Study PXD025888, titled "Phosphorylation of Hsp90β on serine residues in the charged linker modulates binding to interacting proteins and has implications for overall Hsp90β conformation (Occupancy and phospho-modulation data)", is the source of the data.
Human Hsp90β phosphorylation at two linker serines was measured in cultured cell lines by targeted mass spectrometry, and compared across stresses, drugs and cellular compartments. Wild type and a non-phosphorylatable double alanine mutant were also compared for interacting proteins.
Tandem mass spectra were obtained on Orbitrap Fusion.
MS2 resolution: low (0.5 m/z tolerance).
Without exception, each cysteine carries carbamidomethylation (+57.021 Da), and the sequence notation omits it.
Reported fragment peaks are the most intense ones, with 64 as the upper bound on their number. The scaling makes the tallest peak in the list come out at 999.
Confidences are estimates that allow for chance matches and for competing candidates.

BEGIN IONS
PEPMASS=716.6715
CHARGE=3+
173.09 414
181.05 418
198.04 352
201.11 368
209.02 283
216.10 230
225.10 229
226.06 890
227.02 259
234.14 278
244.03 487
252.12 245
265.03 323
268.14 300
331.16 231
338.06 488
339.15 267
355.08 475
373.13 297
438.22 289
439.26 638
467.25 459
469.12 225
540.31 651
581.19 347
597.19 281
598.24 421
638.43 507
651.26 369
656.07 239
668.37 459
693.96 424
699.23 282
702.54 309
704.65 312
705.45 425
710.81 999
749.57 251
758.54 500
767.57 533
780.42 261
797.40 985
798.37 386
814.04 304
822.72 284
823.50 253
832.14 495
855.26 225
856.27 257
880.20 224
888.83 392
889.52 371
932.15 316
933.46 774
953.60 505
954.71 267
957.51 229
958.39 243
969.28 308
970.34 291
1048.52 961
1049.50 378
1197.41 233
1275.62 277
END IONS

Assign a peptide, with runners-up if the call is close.
1) QNENEEENLDK[+8.0142]EQTGNLK[+8.0142], probability 0.99

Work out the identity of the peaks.
ion	m/z
b2-18	225.10
b2-17	226.06
y2	268.14
b3-17	355.08
y4	439.26
y8^2	467.25
b4-17 or y12^3	469.12
y5	540.31
y10^2	581.19
b5-18	597.19
b5-17	598.24
y11^2	638.43
y6	668.37
p-18^3	710.81
y13^2	767.57
y7-17	780.42
y7	797.40
y7 13C	798.37
y14^2	832.14
b7-18 or b14^2	855.26
b7-17	856.27
y15^2	888.83
y8	933.46
y16^2	953.60
y9	1048.52
y9 13C	1049.50
b10-18	1197.41
y11	1275.62

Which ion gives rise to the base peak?
Peak m/z 710.81 -> p-18^3: the whole peptide after loss of water.

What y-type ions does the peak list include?
y2, y4, y5, y6, y7, y8, y9, y10, y11, y13, y14, y15 and y16.

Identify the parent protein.
ATP-dependent RNA helicase DDX24 (DDX24, Q9GZR7), residues 353 to 370.

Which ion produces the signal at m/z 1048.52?
m/z 1048.52, ion y9, the last 9 residues (DKEQTGNLK), charge 1+.